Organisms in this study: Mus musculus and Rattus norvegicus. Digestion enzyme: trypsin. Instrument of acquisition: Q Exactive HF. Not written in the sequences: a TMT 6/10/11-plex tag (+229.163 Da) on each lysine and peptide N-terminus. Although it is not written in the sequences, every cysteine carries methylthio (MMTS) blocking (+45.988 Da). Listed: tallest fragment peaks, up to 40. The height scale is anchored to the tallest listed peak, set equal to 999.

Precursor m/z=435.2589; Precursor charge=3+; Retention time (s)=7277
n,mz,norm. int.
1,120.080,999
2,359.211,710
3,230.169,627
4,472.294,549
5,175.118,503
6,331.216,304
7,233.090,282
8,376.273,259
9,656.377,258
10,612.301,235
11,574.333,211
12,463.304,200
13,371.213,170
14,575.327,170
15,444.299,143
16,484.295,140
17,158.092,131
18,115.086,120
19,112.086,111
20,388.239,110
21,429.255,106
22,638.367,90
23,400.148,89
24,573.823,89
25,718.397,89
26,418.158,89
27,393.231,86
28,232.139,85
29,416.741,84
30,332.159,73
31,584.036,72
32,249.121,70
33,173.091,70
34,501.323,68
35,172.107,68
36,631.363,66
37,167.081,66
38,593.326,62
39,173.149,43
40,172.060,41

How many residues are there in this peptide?
It contains 9 residues.

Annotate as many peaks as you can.
112.09 = imm R-NH3; 120.08 = imm F; 158.09 = y1-NH3; 175.12 = y1; 230.17 = tag ion; 331.22 = y2; 332.16 = int(PSF); 359.21 = b1; 371.21 = y3-NH3; 388.24 = y3; 416.74 = y7++; 429.26 = parent-H2O+++; 444.30 = a2; 472.29 = b2; 484.30 = y4-NH3; 501.32 = y4; 631.36 = y5-NH3; 638.37 = b4-H2O; 656.38 = b4; 718.40 = y6-NH3

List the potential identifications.
1) ELPSFLGRR (confidence 0.99)

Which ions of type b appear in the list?
b1, b2 and b4.

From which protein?
Protein S100-A4 (S100a4, P05942, Rattus norvegicus), residues 41 to 49.

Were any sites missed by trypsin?
Total missed: 1 (after R8).

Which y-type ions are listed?
y1, y2, y3, y4 and y7.